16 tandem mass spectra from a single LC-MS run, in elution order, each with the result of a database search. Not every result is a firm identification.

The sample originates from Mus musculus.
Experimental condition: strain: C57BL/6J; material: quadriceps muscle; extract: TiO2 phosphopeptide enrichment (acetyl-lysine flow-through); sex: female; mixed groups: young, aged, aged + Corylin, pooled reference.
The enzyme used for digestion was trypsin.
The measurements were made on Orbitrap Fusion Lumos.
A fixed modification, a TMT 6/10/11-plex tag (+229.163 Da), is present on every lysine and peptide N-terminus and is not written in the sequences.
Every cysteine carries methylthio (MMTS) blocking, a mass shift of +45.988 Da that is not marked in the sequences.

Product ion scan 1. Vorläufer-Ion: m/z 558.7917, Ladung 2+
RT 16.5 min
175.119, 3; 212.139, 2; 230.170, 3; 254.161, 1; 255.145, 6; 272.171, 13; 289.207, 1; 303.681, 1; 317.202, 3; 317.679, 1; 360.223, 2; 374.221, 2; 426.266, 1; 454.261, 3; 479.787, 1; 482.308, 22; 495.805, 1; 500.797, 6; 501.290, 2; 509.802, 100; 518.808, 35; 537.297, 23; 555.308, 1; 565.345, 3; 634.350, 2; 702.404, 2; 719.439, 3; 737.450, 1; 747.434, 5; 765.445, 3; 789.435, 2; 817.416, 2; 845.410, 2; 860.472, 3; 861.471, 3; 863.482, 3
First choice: SHT[Phospho]PIPR
Confidence: 85%
Backbone bonds with an ion: 5 of 6
Matched peaks:
  175.12 y1
  230.17 cleaved tag
  254.16 y2-18
  255.15 y2-17
  272.17 y2
  289.21 a1
  317.20 b1
  317.68 b4-98(2+)
  374.22 b5-98(2+)
  426.27 a2
  454.26 b2
  482.31 y4
  509.80 precursor-98(2+)
  537.30 b3-98
  565.35 y5-98
  634.35 b4-98
  702.40 y6-98
  747.43 b5-98
  817.42 a5
  845.41 b5

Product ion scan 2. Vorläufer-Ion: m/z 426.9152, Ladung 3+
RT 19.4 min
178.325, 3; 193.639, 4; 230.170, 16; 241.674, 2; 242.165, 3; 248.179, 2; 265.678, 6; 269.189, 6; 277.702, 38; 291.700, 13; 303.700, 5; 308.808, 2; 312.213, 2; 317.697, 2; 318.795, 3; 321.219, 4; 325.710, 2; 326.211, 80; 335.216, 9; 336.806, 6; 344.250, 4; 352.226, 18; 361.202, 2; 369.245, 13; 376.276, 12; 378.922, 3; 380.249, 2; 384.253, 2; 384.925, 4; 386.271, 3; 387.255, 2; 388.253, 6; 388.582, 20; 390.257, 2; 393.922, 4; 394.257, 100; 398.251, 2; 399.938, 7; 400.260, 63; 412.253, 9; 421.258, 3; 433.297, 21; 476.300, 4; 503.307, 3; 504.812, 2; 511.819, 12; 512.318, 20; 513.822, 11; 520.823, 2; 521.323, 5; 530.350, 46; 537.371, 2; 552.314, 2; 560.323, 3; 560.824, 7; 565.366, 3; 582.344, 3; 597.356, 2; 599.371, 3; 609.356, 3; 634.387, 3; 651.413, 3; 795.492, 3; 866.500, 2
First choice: RPVS[Phospho]PGK
Confidence: 80%
Matched peaks:
  193.64 b1(2+)
  230.17 cleaved tag
  242.17 b2(2+)
  265.68 y3(2+)
  291.70 b3(2+)
  326.21 b4-98(2+)
  376.28 y1
  386.27 b1
  394.26 precursor-98(3+)
  398.25 y6-98(2+)
  433.30 y2
  530.35 y3
  565.37 b3-17
  599.37 y4-98
  651.41 b4-98
  795.49 y6-98

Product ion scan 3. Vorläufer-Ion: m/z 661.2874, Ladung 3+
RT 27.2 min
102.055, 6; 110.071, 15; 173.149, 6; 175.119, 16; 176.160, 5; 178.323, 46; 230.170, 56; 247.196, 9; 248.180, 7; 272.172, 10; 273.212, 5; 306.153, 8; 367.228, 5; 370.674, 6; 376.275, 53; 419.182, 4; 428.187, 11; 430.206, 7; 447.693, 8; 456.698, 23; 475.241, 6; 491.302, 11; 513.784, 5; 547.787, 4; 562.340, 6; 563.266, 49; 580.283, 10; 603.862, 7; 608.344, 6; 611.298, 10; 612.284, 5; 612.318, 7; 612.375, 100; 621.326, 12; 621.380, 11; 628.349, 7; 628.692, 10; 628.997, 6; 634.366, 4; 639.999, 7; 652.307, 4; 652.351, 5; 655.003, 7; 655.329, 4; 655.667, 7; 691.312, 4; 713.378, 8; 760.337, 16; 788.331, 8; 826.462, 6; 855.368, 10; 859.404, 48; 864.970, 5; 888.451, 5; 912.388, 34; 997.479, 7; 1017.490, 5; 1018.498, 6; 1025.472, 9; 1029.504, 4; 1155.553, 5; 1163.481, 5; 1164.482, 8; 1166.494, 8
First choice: unidentified

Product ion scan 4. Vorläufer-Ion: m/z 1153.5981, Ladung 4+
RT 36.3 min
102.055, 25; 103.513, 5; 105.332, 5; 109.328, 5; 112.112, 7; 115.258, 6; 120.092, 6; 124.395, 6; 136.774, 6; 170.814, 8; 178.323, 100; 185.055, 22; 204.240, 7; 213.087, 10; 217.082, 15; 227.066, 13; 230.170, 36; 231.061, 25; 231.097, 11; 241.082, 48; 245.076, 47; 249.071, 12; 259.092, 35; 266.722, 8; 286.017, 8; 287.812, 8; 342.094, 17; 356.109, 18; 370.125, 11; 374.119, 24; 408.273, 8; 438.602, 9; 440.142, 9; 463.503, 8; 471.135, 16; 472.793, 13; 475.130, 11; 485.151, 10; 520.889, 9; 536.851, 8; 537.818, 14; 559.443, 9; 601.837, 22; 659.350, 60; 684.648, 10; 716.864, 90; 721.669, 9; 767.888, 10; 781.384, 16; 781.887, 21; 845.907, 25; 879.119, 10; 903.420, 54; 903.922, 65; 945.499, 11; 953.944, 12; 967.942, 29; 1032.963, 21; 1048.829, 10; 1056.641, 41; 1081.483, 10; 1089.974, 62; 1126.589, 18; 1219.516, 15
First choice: no confident match

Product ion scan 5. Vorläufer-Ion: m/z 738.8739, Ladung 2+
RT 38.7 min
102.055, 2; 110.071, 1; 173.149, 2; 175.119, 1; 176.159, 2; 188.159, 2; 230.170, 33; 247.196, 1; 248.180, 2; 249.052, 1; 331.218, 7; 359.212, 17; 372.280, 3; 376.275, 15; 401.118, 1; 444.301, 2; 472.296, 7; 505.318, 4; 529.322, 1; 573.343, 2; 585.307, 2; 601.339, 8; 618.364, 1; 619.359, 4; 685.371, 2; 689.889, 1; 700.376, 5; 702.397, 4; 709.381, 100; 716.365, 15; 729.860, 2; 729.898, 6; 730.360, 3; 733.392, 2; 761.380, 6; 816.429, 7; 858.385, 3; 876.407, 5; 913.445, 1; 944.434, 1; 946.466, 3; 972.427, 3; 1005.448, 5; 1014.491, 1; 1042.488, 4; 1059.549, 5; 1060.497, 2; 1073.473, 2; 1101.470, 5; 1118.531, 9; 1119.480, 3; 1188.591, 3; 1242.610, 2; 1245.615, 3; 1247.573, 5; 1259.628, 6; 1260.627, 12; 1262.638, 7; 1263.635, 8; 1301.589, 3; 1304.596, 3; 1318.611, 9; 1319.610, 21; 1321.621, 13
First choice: ELEDAFS[Phospho]K
Confidence: 55%
Matched peaks:
  102.06 immonium E
  230.17 cleaved tag
  331.22 a1
  359.21 b1
  376.28 y1
  444.30 a2
  472.30 b2
  573.34 a3
  601.34 b3
  689.89 precursor-98(2+)
  716.37 b4
  729.86 precursor-18(2+)
  730.36 precursor-17(2+)
  761.38 y4
  876.41 y5
  1005.45 y6
  1073.47 a7
  1101.47 b7
  1118.53 y7

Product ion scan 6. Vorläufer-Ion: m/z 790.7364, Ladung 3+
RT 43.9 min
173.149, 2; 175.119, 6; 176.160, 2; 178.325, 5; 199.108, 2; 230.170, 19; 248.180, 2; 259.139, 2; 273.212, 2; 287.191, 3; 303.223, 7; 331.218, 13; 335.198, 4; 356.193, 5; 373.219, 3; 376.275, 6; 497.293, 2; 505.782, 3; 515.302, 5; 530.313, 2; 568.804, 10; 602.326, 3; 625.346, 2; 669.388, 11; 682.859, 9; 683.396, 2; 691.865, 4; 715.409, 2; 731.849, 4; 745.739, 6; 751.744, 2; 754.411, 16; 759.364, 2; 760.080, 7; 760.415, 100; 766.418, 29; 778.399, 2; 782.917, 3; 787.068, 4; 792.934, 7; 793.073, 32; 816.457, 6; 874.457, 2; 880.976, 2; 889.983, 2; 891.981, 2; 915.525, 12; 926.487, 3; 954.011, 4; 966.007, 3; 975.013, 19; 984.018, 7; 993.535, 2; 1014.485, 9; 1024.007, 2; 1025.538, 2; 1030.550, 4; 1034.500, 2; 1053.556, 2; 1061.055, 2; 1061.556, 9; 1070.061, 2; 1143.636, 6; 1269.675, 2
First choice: unidentified

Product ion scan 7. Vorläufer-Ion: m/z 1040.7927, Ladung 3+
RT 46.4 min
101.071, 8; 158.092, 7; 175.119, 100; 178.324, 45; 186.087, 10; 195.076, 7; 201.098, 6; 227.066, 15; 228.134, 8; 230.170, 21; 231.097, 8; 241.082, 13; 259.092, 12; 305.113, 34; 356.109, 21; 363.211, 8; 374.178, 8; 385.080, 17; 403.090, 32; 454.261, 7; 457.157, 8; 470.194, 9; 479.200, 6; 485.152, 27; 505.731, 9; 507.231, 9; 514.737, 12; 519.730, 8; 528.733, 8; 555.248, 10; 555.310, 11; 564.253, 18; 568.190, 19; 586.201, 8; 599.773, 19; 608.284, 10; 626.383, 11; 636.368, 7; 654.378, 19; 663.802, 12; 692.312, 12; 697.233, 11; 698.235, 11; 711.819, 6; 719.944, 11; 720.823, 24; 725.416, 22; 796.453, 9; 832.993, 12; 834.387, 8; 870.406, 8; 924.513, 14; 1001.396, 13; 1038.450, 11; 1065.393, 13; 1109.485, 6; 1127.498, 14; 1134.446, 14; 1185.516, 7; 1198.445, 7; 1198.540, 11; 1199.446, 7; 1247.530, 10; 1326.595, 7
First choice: no confident match

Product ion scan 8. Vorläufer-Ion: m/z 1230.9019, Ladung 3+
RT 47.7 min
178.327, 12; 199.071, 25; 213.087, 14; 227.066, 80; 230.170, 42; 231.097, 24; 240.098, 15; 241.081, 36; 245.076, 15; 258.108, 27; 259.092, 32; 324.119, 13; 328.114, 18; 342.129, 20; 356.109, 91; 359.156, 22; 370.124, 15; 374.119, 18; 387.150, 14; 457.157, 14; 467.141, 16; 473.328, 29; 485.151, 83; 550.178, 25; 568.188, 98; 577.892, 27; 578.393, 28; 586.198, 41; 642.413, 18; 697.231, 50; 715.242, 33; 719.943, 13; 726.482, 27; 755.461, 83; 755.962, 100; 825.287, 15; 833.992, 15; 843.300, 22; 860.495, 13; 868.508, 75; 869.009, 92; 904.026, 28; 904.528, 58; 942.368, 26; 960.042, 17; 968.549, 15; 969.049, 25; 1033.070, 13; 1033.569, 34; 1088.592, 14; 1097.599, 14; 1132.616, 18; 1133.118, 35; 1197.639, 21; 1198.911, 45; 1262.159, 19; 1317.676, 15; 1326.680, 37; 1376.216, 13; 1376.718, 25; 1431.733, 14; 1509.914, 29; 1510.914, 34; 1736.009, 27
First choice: no reliable match

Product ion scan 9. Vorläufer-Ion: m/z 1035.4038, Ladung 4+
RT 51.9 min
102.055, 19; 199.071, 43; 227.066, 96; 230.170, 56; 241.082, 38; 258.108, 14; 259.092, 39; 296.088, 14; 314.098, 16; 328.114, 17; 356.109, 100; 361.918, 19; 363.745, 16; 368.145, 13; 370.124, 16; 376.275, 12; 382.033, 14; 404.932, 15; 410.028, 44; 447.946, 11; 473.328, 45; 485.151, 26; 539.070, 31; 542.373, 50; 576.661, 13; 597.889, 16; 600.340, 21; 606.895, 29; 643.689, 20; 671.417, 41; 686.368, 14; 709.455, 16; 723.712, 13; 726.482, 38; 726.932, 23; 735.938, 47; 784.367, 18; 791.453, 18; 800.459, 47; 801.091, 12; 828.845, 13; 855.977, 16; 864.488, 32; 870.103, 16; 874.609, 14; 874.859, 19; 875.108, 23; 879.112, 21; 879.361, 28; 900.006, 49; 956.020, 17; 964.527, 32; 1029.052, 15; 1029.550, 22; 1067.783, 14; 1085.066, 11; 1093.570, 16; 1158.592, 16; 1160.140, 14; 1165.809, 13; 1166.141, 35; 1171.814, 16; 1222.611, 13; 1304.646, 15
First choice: no reliable match

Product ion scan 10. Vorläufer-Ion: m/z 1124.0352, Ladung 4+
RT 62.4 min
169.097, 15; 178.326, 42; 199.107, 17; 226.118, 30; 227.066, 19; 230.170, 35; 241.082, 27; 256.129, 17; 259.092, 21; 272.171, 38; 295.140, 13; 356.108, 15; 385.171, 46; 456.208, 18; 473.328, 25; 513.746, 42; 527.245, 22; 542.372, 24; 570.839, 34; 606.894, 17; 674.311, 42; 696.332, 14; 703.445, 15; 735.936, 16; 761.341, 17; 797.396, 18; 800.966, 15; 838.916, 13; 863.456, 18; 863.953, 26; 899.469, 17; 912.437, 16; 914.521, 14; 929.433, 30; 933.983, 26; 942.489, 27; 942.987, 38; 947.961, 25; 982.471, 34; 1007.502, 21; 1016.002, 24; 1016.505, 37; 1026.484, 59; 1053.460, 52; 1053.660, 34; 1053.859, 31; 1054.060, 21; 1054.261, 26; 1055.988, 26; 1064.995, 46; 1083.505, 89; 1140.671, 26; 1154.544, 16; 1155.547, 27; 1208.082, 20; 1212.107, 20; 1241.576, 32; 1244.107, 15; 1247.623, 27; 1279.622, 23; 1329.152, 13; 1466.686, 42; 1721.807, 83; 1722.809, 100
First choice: unidentified

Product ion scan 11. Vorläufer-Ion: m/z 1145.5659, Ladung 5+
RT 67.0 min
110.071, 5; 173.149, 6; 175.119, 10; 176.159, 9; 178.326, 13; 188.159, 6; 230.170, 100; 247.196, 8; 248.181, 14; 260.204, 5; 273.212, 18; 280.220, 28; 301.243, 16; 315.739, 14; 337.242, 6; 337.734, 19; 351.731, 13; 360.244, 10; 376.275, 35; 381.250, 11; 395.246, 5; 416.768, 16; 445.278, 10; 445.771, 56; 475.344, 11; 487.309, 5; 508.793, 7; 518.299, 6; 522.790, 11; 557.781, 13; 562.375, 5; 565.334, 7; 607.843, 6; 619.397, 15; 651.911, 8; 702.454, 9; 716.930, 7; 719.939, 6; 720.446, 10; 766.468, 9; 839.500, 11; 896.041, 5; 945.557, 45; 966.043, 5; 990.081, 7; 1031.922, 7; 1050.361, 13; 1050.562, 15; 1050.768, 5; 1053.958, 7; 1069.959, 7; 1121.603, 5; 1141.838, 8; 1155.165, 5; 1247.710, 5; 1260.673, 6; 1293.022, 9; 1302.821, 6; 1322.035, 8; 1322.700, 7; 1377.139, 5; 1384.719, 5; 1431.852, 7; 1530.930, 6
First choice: unknown

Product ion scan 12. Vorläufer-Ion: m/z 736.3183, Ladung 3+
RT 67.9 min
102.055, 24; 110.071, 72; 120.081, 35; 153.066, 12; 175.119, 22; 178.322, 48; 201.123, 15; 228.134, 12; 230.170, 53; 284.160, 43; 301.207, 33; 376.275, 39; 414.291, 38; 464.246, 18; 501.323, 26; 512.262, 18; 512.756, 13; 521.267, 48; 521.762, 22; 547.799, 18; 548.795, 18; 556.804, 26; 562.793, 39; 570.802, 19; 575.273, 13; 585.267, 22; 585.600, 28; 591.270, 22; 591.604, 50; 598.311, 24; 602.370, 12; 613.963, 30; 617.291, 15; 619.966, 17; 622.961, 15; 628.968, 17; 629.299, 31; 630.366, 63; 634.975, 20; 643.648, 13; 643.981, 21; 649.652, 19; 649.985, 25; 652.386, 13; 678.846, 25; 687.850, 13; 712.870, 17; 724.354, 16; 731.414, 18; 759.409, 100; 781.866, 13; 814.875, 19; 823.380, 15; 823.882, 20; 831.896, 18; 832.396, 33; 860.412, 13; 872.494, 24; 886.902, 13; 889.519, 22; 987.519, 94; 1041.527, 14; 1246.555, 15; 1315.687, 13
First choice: no confident match

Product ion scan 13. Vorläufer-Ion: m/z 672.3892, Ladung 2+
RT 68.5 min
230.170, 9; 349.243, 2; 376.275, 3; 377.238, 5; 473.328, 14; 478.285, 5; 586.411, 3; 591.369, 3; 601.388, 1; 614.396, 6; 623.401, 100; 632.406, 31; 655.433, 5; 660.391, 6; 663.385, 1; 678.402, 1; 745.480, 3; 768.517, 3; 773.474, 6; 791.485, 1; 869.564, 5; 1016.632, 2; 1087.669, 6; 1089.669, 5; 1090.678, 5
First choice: FTIS[Phospho]LPK
Confidence: 95%
Backbone bonds with an ion: 6 of 6
Matched peaks:
  230.17 cleaved tag
  349.24 a1
  376.28 y1
  377.24 b1
  473.33 y2
  478.29 b2
  586.41 y3
  591.37 b3
  623.40 precursor-98(2+)
  655.43 y4-98
  660.39 b4-98
  663.39 precursor-18(2+)
  768.52 y5-98
  773.47 b5-98
  869.56 y6-98

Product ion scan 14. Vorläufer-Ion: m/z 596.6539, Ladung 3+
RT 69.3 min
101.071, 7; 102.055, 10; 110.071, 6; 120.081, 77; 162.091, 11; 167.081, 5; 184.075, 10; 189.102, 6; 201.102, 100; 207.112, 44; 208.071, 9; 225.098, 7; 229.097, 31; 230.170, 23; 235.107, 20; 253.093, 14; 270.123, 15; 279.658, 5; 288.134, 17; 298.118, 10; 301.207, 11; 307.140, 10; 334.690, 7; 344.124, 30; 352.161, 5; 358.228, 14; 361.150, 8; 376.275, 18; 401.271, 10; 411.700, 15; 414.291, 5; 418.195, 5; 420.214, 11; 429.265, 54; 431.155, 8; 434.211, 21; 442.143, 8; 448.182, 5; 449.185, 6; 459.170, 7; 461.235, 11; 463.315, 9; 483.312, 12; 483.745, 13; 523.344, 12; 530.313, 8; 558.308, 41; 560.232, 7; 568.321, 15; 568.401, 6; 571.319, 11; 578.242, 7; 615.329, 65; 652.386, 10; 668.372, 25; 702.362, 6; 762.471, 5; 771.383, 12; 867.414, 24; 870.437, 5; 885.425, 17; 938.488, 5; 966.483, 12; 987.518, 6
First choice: ALS[Phospho]LPSLEPPGELR
Confidence: 40%
Matched peaks:
  102.06 immonium E
  230.17 cleaved tag
  301.21 b1
  334.69 y6(2+)
  414.29 b2
  483.31 b3-98
  571.32 y5
  668.37 y6

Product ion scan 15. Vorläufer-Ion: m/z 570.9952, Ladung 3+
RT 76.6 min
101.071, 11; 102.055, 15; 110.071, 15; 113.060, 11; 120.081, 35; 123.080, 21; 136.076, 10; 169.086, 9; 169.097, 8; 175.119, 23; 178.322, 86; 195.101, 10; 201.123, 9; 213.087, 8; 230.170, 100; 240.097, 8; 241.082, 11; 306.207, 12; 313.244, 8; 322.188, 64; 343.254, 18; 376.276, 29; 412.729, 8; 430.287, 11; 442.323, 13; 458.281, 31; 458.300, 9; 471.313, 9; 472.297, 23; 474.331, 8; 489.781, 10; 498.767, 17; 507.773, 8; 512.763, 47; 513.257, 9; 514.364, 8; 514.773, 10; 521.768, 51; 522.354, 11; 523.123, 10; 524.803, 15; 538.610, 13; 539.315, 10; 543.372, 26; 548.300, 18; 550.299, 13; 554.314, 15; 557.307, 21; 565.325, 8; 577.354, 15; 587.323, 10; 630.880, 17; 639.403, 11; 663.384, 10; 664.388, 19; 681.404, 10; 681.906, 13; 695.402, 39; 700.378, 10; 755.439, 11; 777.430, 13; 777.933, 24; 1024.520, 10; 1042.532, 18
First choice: SLFSLRDIVEFR
Confidence: 95%
Backbone bonds with an ion: 8 of 11
Matched peaks:
  102.06 immonium E
  120.08 immonium F
  175.12 y1
  230.17 cleaved tag
  322.19 y2
  430.29 b2
  458.28 b6-18(2+)
  524.80 b7(2+)
  550.30 y4
  565.33 precursor-17(3+)
  577.35 b3
  630.88 b9(2+)
  663.38 y5
  664.39 b4
  695.40 b10(2+)

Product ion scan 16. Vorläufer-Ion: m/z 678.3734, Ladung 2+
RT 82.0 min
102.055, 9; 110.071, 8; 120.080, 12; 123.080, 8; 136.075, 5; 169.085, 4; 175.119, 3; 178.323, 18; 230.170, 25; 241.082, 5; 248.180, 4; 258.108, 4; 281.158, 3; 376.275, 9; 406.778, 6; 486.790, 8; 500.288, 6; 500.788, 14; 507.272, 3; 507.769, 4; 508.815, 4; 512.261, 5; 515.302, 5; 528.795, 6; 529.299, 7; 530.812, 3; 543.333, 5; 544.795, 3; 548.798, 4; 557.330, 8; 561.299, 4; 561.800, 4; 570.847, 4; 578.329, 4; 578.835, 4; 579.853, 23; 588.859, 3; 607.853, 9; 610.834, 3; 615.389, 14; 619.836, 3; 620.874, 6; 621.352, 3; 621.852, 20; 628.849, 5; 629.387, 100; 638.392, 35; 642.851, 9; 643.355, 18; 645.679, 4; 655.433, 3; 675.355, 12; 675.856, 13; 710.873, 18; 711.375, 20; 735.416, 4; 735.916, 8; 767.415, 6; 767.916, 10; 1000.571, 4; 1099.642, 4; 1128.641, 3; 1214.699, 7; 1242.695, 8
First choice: no peptide assigned